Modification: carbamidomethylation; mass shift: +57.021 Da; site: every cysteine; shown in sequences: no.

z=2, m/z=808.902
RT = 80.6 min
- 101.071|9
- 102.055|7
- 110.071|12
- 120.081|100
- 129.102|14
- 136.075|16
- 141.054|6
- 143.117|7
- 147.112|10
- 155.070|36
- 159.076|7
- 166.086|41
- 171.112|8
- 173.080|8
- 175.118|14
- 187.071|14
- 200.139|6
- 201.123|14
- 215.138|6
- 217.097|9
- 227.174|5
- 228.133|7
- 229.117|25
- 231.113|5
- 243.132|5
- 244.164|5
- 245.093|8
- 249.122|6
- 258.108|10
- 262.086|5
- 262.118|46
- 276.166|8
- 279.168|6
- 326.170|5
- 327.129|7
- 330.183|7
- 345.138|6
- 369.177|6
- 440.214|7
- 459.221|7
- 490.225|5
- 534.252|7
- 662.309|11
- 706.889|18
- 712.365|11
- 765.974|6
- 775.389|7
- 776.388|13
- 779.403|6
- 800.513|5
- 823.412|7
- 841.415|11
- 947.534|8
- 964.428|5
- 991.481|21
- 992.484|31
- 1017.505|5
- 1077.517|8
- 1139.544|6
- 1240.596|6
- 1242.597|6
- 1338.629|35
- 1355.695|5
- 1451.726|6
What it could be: {"FNLDLTHPVEDGIF": "80%"}
Fragment matches:
| m/z | ion |
|---|---|
| 120.081 | immonium F |
| 262.118 | b2 |
| 166.086 | y1 |
| 1338.629 | b12 |
| 776.388 | y7 |
| 110.071 | immonium H |
| 841.415 | b7 |
| 245.093 | b2-NH3 |
| 823.412 | b7-H2O |
| 102.055 | immonium E |
| 279.168 | y2 |
| 1242.597 | y11 |
| 1451.726 | b13 |
| 1355.695 | y12 |
| 490.225 | b4 |
| 326.170 | PVE internal |

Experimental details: The biological source of the sample is Homo sapiens. Recorded for this sample: material: cells; treatment: bait: FLAG-S-USP46; extract: tandem affinity purification (anti-FLAG then S-protein). The protein sample was treated with trypsin for digestion. Run on Q Exactive, fragmented with HCD.